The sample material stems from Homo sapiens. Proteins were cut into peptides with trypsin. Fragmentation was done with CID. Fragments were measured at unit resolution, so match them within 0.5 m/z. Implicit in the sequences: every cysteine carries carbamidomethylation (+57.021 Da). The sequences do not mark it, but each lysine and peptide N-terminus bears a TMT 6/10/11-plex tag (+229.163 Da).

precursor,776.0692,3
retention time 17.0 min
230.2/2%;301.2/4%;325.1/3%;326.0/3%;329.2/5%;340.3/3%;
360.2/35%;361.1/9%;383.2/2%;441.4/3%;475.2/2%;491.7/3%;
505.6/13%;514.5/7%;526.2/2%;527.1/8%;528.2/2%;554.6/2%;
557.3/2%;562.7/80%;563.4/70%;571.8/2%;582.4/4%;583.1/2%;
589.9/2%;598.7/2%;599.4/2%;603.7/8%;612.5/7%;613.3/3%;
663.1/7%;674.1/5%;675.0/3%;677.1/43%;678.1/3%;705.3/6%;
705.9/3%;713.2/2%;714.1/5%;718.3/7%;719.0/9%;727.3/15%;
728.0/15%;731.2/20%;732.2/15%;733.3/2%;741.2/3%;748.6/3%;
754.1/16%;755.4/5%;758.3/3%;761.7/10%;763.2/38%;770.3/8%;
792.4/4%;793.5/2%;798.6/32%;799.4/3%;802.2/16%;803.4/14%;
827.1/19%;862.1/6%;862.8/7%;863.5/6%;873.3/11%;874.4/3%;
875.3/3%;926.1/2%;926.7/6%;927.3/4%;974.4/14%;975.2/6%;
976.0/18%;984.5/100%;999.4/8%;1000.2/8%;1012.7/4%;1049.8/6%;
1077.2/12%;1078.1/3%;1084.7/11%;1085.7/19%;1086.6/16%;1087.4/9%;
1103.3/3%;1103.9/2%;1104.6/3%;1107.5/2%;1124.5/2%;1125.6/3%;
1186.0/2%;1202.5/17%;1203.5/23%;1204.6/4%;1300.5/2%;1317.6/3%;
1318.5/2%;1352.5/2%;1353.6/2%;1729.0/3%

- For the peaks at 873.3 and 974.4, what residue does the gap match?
  The residue matching the gap of 101.1 is threonine (T), residue mass 101.0.

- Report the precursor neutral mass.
  M = (m/z − 1.00728) × 3 = 2325.186 Da.

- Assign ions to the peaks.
  301.2	a1+
329.2	b1+
360.2	y3+
361.1	y3+ 13C
475.2	y4+
505.6	b8++
562.7	b9++
599.4	b4+
677.1	b11++
713.2	y7-H2O+
727.3	b12++
731.2	y7+
754.1	b13-H2O++ or b13-NH3++
763.2	b13++
770.3	p-H2O+++
792.4	b6-NH3+
793.5	b6-NH3+ 13C
798.6	b14++
802.2	y8+
827.1	b15++
873.3	y9+
874.4	y9+ 13C
974.4	y10+
975.2	y10+ 13C
984.5	b18++
999.4	y20++
1107.5	b9-NH3+
1124.5	b9+
1202.5	y12+
1317.6	y13+
1318.5	y13+ 13C
1352.5	b11+

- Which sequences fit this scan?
  * VGGRPIAEDVETAAGAQDGQR (0.99)

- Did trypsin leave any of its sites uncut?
  None present.

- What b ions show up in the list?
  b1, b4, b8, b9, b11, b12, b13, b14, b15 and b18.

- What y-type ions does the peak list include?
  y3, y4, y7, y8, y9, y10, y12, y13 and y20.